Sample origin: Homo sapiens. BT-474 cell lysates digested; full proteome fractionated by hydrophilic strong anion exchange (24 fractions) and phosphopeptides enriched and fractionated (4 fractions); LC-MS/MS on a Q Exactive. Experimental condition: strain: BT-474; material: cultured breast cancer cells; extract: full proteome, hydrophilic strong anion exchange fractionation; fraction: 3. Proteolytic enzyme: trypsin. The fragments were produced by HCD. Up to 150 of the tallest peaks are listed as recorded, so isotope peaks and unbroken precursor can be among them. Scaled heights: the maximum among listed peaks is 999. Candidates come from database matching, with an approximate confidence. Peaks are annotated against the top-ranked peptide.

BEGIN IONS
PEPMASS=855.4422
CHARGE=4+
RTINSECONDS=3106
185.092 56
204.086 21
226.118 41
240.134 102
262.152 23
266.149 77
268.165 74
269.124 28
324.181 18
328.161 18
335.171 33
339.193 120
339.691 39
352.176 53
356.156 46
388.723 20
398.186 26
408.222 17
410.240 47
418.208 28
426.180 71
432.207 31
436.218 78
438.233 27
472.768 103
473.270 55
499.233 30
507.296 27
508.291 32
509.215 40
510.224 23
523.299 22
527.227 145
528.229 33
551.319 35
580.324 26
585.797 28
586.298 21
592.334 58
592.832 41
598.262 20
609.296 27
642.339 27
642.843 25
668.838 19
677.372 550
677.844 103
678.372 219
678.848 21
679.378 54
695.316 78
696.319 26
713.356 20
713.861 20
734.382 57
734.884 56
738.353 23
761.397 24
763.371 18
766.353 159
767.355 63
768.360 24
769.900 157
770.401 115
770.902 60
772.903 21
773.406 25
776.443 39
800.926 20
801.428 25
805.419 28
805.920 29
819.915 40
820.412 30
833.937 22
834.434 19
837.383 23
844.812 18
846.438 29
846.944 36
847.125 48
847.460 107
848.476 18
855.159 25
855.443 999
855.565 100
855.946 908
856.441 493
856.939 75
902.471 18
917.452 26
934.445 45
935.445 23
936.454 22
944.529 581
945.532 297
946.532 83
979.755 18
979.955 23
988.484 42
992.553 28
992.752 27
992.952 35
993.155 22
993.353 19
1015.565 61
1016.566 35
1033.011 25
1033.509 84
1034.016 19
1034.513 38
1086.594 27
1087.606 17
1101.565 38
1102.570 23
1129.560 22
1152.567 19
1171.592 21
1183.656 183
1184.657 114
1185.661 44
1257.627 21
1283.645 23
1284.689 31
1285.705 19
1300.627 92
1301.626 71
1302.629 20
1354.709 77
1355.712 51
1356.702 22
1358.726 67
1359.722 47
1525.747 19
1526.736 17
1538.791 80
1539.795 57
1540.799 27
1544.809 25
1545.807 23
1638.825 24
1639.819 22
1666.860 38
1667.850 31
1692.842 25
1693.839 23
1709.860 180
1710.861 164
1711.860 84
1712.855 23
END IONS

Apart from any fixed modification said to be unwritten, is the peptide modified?
Affirmative: carbamylation on the N-terminus and carbamidomethylation on C22.

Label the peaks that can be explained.
185.092: internal-PS
226.118: internal-PQ
240.134: internal-PAA
262.152: y5++
266.149: internal-APP
268.165: internal-LGP
269.124: b3
328.161: a4
339.193: y7++
356.156: b4
388.723: y8++
408.222: internal-PAAPA
410.240: internal-PQLA
426.180: internal-PPAC[+57.0215]
438.233: internal-PSPGV
472.768: y10++
473.270: y10++ M+1
507.296: internal-PQLAP
508.291: y11++
523.299: y5
527.227: internal-PPAC[+57.0215]T
528.229: internal-PPAC[+57.0215]T M+1
551.319: internal-PSPGVL
580.324: y6
592.334: y13++
592.832: y13++ M+1
598.262: internal-PAC[+57.0215]TPA
609.296: b7
677.372: y7
678.372: y7 M+1
679.378: y7 M+2
761.397: b9-H2O
763.371: b16++
776.443: y8
819.915: b17++
820.412: b17++ M+1
846.438: b18-H2O++
846.944: b18-H2O++ M+1
855.443: p++++
944.529: y10
945.532: y10 M+1
946.532: y10 M+2
1015.565: y11
1016.566: y11 M+1
1086.594: y12
1087.606: y12 M+1
1171.592: b13
1183.656: y13
1184.657: y13 M+1
1185.661: y13 M+2
1284.689: y14
1300.627: b14
1301.626: b14 M+1
1302.629: b14 M+2
1525.747: b16
1638.825: b17
1639.819: b17 M+1
1692.842: b18-NH3
1693.839: b18-NH3 M+1
1709.860: b18
1710.861: b18 M+1
1711.860: b18 M+2
1712.855: b18 M+3

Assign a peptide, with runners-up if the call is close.
[+43.0058]-GAPSPGVLGPHASEPQLAPPAC[+57.0215]TPAAPAVPGPPGPR
Probability: 0.99